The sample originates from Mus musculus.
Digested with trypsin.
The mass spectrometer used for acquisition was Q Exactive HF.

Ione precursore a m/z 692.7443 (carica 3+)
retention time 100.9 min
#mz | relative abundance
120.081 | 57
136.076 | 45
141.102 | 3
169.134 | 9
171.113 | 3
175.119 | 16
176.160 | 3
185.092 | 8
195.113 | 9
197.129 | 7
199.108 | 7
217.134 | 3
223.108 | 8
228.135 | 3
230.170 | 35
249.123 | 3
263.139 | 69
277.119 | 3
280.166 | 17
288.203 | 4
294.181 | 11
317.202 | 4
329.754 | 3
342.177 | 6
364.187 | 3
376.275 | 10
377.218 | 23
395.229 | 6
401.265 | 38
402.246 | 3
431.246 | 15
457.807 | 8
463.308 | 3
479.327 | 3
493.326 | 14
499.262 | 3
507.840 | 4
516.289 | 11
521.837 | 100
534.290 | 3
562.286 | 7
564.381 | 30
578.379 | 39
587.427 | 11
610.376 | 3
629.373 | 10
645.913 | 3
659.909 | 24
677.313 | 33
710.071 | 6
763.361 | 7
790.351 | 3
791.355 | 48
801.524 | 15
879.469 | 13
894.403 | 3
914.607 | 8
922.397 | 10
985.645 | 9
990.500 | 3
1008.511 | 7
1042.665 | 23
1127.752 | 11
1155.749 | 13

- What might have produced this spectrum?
  [TMT6plex]-K[TMT6plex]VDIAGIYPPVTTPF
Confidence: 0.99

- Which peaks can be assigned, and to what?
  263.139  y2
364.187  y3
587.427  b1
801.524  b3
401.265  b3^2+
914.607  b4
457.807  b4^2+
985.645  b5
493.326  b5^2+
1042.665  b6
521.837  b6^2+
1155.749  b7
578.379  b7^2+
659.909  b8^2+
1127.752  a7
169.134  internal PV-CO
171.113  internal GI
195.113  internal PP
197.129  internal PV
199.108  internal TP
294.181  internal PPV
395.229  internal PPVT
120.081  Imm-F
136.076  Imm-Y
230.170  whole tag